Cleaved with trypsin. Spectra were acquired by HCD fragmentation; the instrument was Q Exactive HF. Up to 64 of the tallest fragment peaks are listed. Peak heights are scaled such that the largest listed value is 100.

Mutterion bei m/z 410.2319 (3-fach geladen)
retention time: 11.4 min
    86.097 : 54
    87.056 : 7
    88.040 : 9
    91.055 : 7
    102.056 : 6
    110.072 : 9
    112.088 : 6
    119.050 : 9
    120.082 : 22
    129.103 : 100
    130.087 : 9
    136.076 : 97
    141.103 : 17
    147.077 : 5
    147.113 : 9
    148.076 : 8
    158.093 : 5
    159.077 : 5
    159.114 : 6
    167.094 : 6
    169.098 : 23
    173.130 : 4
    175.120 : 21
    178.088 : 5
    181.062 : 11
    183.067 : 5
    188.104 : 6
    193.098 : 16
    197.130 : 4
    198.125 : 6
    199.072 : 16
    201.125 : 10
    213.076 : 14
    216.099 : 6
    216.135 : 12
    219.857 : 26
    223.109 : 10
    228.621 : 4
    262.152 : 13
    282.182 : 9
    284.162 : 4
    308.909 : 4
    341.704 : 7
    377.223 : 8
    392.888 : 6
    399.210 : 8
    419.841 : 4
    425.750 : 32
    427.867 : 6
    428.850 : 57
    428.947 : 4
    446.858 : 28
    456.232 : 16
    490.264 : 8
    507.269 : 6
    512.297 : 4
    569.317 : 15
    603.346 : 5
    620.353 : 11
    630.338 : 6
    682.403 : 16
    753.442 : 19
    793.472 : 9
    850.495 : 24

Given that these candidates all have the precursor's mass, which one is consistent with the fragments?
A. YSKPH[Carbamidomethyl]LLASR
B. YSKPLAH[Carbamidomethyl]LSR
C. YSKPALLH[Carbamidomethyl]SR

The answer is YSKPALLH[Carbamidomethyl]SR, option C. Matched b and y ions: 6 for A, 7 for B and 11 for C.

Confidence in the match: 90%
Peak annotations: {"imm. Y": 136.076, "imm. L/I": 86.097, "y(7)^2+": 425.750, "y(7)": 850.495, "y(1)": 175.120, "y(6)": 753.442, "y(5)": 682.403, "y(3)": 456.232, "y(4)": 569.317, "y(2)": 262.152, "a(2)": 223.109, "internal PAL": 282.182, "imm. H": 110.072, "y(6)^2+": 377.223, "y(5)^2+": 341.704, "imm. R-NH3": 112.088, "y(1)-NH3": 158.093, "y(3)^2+": 228.621}